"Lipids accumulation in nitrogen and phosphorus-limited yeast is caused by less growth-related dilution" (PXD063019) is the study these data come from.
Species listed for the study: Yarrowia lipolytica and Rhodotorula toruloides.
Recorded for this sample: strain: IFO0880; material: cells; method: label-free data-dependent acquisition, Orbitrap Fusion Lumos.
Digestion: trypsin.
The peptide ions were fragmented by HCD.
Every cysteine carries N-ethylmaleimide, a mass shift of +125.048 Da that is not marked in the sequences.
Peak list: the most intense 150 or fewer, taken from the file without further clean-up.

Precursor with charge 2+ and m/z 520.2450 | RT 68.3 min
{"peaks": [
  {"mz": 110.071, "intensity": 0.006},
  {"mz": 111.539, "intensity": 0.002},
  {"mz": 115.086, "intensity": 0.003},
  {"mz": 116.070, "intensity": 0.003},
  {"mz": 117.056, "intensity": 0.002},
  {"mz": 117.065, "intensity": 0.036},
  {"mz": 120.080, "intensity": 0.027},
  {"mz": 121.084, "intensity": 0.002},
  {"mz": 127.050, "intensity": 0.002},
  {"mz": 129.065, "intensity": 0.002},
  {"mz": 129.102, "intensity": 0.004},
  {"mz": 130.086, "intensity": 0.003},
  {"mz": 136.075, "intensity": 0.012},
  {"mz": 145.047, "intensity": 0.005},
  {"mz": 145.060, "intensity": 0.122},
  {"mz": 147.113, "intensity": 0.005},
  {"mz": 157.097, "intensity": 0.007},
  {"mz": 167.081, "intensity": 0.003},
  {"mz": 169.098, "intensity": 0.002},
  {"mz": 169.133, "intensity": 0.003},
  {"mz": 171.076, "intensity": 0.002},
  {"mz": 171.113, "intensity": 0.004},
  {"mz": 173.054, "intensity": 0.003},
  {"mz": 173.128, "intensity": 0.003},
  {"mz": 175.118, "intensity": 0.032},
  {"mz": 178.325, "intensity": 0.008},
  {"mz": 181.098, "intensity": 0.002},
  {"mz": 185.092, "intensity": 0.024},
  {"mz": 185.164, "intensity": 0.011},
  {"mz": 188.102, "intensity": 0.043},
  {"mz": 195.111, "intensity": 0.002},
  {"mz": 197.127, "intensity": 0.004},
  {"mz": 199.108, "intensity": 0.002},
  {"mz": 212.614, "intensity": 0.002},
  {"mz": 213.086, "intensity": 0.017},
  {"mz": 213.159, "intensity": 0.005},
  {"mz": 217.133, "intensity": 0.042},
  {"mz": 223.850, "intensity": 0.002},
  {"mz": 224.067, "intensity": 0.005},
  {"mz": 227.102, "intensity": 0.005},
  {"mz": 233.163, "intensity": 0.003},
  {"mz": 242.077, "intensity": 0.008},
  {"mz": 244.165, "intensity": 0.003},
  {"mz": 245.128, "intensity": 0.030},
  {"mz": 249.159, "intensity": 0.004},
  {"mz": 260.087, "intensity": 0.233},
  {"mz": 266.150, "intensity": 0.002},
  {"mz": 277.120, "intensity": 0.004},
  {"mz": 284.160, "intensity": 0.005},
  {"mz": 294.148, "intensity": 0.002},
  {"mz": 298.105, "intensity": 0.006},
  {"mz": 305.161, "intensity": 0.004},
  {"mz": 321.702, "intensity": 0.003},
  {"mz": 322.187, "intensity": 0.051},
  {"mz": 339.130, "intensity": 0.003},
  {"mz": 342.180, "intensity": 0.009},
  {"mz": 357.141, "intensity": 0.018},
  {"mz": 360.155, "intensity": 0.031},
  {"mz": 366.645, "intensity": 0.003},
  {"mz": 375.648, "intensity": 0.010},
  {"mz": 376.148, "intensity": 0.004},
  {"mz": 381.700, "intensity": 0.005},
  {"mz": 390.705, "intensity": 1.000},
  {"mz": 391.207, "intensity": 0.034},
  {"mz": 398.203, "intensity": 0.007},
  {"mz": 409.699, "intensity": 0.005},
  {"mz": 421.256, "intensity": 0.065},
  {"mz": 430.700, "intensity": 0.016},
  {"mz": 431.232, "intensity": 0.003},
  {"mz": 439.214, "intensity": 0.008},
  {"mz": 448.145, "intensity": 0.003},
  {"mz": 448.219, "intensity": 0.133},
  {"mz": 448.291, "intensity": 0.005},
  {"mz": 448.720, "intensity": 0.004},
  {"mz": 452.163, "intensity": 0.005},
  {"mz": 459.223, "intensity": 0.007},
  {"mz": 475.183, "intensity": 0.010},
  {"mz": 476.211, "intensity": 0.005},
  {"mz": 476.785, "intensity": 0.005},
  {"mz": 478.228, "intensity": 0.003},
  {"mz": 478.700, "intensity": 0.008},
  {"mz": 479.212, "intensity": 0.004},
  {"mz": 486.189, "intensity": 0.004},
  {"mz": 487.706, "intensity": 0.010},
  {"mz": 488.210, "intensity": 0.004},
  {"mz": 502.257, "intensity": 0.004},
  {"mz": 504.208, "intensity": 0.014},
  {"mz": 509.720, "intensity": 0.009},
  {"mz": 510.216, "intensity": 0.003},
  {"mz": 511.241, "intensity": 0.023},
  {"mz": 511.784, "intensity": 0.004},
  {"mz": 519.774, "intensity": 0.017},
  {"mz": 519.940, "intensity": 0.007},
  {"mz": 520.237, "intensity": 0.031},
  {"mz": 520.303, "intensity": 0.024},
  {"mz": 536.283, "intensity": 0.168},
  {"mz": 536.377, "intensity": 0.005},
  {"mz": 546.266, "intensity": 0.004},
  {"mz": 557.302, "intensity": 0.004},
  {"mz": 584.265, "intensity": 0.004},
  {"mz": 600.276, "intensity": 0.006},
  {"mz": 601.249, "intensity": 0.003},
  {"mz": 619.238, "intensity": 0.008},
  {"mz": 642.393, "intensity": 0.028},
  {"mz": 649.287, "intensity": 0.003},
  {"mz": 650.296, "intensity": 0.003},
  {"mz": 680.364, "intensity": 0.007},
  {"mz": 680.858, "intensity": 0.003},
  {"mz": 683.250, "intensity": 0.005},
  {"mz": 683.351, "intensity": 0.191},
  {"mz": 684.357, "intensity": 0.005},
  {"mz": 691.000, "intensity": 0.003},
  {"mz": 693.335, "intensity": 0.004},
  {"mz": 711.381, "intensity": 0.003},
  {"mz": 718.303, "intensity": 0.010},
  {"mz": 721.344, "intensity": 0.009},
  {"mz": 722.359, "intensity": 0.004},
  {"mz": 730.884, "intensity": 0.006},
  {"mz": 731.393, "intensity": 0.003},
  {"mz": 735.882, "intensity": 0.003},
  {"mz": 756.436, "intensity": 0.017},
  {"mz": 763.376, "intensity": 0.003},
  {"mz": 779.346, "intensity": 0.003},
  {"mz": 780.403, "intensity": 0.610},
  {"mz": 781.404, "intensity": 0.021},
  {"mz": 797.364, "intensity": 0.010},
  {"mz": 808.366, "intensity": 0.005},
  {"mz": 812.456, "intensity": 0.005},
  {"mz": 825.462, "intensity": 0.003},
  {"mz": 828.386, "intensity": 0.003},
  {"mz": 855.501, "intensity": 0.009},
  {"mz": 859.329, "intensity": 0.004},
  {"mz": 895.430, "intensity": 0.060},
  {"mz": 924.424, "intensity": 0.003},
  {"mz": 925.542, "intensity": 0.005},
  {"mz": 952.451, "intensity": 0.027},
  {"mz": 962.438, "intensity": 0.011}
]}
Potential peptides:
1. SGDPFDVFR (0.99)
Modified residues: none | Chemical formula: C47H66N12O15 | Monoisotopic mass: 1038.4771 Da | Precursor mass error: -1.5 ppm | Bonds covered: 8 of 8 | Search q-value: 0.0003 | Observed mass: 1038.475 Da
Annotation:
390.705  y6++
780.403  y6
260.087  b3
683.351  y5
536.283  y4
448.219  y7++
145.060  b2
421.256  y3
895.430  y7
322.187  y2
217.133  internal PF-CO
117.065  a2
391.207  y6++ isotope
175.118  y1
360.155  internal DPF
245.128  internal PF
952.451  y8
120.080  imm F
185.092  internal DP-CO
511.241  precursor-H2O++
781.404  y6 isotope
357.141  b4
213.086  internal DP
504.208  b5
718.303  b7
475.183  internal DPFD
342.180  y5++
242.077  b3-H2O
439.214  y7-H2O++
619.238  b6
459.223  internal PFDV
684.357  y5 isotope
381.700  y6-H2O++
476.211  a5
305.161  y2-NH3
448.720  y7++ isotope
763.376  y6-NH3
173.054  internal GD
339.130  b4-H2O
121.084  imm F isotope
127.050  b2-H2O